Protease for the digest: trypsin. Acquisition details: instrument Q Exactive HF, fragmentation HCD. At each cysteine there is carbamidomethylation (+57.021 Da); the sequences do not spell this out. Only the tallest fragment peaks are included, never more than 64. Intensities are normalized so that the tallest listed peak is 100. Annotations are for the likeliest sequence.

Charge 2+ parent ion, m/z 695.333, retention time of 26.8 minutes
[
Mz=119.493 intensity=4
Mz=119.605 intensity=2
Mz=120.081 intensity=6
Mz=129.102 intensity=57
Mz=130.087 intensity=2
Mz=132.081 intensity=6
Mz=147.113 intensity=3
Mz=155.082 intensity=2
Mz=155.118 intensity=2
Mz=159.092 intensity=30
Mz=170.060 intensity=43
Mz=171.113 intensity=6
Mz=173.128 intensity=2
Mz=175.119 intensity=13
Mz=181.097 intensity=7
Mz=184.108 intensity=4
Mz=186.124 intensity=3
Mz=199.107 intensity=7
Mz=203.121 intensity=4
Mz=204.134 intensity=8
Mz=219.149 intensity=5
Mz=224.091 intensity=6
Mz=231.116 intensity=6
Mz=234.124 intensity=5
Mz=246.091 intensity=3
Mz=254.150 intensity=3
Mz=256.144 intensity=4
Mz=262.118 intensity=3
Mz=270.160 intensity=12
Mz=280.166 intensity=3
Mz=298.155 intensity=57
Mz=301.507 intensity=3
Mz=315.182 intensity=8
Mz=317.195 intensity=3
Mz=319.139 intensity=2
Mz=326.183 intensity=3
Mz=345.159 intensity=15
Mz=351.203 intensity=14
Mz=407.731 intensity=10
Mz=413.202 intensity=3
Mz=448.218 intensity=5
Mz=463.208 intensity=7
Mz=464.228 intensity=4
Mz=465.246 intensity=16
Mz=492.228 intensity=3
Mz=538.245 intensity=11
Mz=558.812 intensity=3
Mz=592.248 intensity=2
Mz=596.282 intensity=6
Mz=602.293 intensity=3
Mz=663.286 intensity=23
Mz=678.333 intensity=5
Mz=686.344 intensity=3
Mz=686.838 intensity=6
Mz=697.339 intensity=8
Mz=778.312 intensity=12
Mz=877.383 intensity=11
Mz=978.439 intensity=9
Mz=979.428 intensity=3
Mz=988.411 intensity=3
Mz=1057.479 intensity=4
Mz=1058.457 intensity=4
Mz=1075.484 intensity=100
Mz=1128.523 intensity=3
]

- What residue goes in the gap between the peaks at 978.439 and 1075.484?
  For a gap of 97.045, the match is proline (P), with residue mass 97.053.

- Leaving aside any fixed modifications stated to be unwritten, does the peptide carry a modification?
  Modifications to report: none.

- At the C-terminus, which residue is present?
  Arginine, i.e. R.

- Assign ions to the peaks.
    175.12 y1
  463.21 y3
  592.25 y4
  663.29 y5
  778.31 y6
  877.38 y7
  978.44 y8
  1075.48 y9
  538.25 y9^2
  602.29 y10^2
  315.18 b2
  464.23 b8^2
  1057.48 y9-H2O
  1058.46 y9-NH3
  298.16 b2-NH3
  171.11 internal PT-CO
  181.10 internal PT-H2O
  199.11 internal PT
  413.20 internal PTVD
  159.09 W immonium

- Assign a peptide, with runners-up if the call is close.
  WKPTVDAEQCR
Confidence in the match: 99%

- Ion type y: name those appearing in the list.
  y1, y3, y4, y5, y6, y7, y8, y9 and y10.

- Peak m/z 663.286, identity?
  It is y5 at m/z 663.286: the last 5 residues (AEQCR), charge 1+.